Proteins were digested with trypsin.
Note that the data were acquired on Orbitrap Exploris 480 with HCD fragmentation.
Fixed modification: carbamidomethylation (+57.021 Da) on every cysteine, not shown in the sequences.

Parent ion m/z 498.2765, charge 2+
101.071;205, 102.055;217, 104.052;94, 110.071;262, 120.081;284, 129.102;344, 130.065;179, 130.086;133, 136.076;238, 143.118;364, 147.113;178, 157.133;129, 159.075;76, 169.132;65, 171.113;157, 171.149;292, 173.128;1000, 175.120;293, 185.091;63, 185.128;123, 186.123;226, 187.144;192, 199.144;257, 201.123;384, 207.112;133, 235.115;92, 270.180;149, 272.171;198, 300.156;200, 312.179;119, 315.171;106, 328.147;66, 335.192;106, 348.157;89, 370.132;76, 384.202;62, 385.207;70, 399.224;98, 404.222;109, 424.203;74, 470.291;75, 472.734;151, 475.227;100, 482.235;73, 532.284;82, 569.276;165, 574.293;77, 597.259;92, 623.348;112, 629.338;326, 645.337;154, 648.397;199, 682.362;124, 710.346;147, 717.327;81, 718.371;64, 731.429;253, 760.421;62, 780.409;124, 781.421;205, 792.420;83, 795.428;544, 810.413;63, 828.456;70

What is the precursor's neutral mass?
First m/z − 1.00728, then × 2: 994.538 Da.

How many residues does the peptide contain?
9 residues long.

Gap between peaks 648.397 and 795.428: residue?
The distance between the peaks is 147.031, which fits the residue mass of methionine (M) with oxidation, 147.035.

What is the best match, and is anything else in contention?
TVM(ox)SILTSK
Estimated probability: 0.99
Next best: nothing close

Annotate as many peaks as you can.
147.113  y1
335.192  y3
648.397  y6
795.428  y7
201.123  b2
348.157  b3
129.102  y1-H2O
130.086  y1-NH3
731.429  y7-CH4SO
173.128  a2
104.052  imm. M